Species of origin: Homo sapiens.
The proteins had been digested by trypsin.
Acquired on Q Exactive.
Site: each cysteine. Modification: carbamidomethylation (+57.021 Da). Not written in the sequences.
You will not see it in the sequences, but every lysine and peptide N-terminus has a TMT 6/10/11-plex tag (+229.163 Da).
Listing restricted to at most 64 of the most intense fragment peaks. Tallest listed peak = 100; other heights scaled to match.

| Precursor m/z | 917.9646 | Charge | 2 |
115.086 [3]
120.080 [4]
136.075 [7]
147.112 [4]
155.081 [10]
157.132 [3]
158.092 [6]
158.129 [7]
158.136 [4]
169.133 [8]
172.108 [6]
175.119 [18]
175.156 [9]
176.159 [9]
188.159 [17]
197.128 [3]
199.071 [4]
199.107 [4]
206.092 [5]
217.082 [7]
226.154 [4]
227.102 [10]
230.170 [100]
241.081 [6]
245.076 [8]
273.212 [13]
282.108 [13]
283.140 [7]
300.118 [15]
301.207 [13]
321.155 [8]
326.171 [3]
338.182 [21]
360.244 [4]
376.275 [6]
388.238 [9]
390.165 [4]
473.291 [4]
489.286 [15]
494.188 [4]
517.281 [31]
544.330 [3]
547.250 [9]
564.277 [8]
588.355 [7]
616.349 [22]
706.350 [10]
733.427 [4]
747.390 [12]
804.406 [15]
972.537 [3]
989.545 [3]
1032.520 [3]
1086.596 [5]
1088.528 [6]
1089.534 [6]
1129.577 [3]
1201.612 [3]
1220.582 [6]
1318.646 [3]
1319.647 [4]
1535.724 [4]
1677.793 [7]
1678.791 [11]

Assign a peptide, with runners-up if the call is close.
ASEVMGPVEAAPEYR
Confidence: almost certain, 99%

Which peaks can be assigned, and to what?
y1 +R	175.119
y2 +Y	338.182
y4 +PE	564.277
y6 +AA	706.350
y10	1088.528
y12 +VM	1318.646
b1 +A	301.207
b2 +S	388.238
b3 +E	517.281
b4 +V	616.349
b5 +M	747.390
b6 +G	804.406
b9 +PVE	1129.577
y1-NH3	158.092
y2-NH3	321.155
y4-NH3	547.250
a1	273.212
a2	360.244
a3	489.286
a4	588.355
PVE internal	326.171
PEY internal	390.165
immonium Y	136.075
tag ion	230.170
y10 iso1	1089.534
y12 iso1	1319.647

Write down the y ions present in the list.
y1, y2, y4, y6, y10 and y12.

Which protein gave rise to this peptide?
U4/U6 small nuclear ribonucleoprotein Prp31 (PRPF31, Q8WWY3), residues 77 to 91.

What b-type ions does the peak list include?
b1, b2, b3, b4, b5, b6 and b9.